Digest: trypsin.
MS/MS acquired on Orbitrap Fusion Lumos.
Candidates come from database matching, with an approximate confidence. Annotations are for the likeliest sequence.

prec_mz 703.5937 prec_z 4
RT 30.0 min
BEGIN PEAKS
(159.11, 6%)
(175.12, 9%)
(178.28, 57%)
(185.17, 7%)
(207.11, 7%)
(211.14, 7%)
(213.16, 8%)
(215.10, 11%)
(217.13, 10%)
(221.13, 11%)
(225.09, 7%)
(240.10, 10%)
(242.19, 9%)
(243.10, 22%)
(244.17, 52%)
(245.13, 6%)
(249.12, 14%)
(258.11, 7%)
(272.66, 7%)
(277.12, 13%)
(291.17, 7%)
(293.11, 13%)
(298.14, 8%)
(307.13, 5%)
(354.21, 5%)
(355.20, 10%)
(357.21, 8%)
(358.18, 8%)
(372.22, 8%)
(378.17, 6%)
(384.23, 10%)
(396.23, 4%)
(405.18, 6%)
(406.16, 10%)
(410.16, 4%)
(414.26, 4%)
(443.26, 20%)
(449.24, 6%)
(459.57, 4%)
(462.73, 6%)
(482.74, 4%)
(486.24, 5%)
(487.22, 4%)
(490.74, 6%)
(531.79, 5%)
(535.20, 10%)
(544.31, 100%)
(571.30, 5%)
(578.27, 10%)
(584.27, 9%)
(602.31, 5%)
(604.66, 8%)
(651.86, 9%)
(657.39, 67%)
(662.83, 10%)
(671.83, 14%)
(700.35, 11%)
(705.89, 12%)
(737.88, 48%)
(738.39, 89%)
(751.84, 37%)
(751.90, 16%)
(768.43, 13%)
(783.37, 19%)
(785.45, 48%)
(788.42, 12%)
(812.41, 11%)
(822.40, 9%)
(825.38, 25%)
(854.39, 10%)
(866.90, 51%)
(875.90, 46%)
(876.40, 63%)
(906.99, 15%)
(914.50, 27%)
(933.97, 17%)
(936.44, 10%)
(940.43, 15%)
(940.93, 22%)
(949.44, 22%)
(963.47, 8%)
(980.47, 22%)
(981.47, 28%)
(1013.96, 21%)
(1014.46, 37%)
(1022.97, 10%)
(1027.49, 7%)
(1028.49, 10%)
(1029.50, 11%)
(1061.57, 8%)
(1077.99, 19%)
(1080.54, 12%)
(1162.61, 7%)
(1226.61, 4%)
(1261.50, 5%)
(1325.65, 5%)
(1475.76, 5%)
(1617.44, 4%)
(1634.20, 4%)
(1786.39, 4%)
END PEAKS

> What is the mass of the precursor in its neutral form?
(m/z − 1.00728) × 4 = 2810.346 Da.

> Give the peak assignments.
221.13  int(FT-28)
240.10  int(EQ-18)
242.19  b(2)
244.17  y(2)
249.12  int(FT)
258.11  int(EQ)
272.66  y(5)^2
277.12  int(FE)
354.21  y(3)-18
355.20  y(3)-17
357.21  b(3)
372.22  y(3)
378.17  int(TFE)
384.23  y(7)-18^2
405.18  int(FEQ)
443.26  y(4)
449.24  y(8)-17^2
544.31  y(5)
584.27  b(14)^3
657.39  y(6)
671.83  b(11)^2
751.84  b(12)^2
768.43  y(7)-17
785.45  y(7)
825.38  b(13)^2
866.90  b(14)-18^2
875.90  b(14)^2
876.40  b(14)^2 13C
914.50  y(8)
940.43  b(15)-18^2
940.93  b(15)-18^2 13C
949.44  b(15)^2
1013.96  b(16)^2
1014.46  b(16)^2 13C
1061.57  y(9)
1077.99  b(17)^2
1162.61  y(10)

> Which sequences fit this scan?
LKDLAEEREEEC[Carbamidomethyl]FTFEQITAQPK
Match probability: 99%

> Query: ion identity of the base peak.
Ion: y(5). m/z: 544.31. Corresponds to the last 5 residues (TAQPK), charge 1+.

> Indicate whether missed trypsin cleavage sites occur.
n = 2; after K2 and R8.

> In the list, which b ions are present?
b2, b3, b11, b12, b13, b14, b15, b16 and b17.

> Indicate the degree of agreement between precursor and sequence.
The error is +0.9 ppm relative to the theoretical m/z of 703.5931.